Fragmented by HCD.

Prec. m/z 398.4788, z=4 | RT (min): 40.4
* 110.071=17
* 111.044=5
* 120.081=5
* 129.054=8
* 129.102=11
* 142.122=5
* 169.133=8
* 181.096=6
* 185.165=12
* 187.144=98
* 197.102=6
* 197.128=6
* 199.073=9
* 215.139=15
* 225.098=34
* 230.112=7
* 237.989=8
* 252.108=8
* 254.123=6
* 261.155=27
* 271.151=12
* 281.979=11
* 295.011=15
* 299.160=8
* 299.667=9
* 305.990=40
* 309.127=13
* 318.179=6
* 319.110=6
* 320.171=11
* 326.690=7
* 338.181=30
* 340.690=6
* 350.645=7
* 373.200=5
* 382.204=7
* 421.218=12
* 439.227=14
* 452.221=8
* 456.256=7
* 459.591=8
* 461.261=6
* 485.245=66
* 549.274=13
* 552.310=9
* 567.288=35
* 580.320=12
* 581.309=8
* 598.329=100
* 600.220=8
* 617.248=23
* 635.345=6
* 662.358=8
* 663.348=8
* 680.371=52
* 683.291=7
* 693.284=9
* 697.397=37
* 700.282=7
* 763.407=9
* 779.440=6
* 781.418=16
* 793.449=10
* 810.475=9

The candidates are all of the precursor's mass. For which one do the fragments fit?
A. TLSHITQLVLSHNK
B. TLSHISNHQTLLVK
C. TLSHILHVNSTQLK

A: TLSHITQLVLSHNK. Matched b and y ions per candidate: 11 for A, 5 for B and 4 for C.

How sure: 0.99
Marked peaks:
mz,ion
261.155,y2
485.245,y4
598.329,y5
299.667,y5^2+
697.397,y6
810.475,y7
459.591,y12^3+
215.139,b2
439.227,b4
552.310,b5
781.418,b7
129.102,y1-H2O
580.320,y5-H2O
581.309,y5-NH3
680.371,y6-NH3
340.690,y6-NH3^2+
793.449,y7-NH3
461.261,y8-NH3^2+
197.128,b2-H2O
421.218,b4-H2O
635.345,b6-H2O
318.179,b6-H2O^2+
763.407,b7-H2O
382.204,b7-H2O^2+
187.144,a2
197.102,internal SH-CO
225.098,internal SH
230.112,internal TQ
252.108,internal HN
320.171,internal LSH-H2O
338.181,internal LSH
452.221,internal LSHN
110.071,imm(H)